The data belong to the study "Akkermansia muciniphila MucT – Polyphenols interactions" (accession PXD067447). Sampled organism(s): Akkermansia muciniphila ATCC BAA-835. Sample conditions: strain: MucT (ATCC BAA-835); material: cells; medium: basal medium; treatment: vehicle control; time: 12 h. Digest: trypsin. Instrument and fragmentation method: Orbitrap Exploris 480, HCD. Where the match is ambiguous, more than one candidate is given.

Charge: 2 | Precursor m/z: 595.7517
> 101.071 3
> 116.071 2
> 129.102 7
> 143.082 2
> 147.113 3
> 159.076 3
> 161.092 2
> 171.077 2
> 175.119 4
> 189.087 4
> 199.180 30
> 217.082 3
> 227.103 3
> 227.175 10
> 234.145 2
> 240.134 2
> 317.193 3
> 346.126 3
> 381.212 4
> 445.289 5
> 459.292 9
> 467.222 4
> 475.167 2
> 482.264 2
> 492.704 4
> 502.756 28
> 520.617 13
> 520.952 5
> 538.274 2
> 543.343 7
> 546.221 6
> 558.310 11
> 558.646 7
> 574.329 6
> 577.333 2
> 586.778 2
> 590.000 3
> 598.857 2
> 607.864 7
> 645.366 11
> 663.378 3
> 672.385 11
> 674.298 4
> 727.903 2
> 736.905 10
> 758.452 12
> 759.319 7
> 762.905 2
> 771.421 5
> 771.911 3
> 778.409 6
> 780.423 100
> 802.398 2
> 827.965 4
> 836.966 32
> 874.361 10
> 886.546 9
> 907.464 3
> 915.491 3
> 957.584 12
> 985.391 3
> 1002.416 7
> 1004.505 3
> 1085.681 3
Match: STQDYEYER
Posterior probability: 90%
Formula: C50H71N13O21
Calculated mass: 1189.4887 Da
Bond coverage: 4 of 8
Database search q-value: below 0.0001
Protein: Phosphopantetheine adenylyltransferase (coaD, B2UMK0)
Position in protein: 93-101
Organism: Akkermansia muciniphila
Order not shown by the fragments: S1-T2, D4-E6, Y7-E8
Matched peaks: 175.12 = y1 | 467.22 = y3 | 874.36 = y6 | 1002.42 = y7 | 189.09 = b2 | 985.39 = y7-NH3 | 492.70 = y7-H2O++ | 171.08 = b2-H2O | 161.09 = a2 | 101.07 = Q immonium
Further peaks fit a co-eluting peptide: ILSEEEKAKLAEKAAR/3 at m/z 596.01, with 227.18 = b2 | 317.19 = y3 | 445.29 = y4 | 574.33 = y5 | 645.37 = y6 | 758.45 = y7 | 886.55 = y8 | 957.58 = y9 | 1085.68 = y10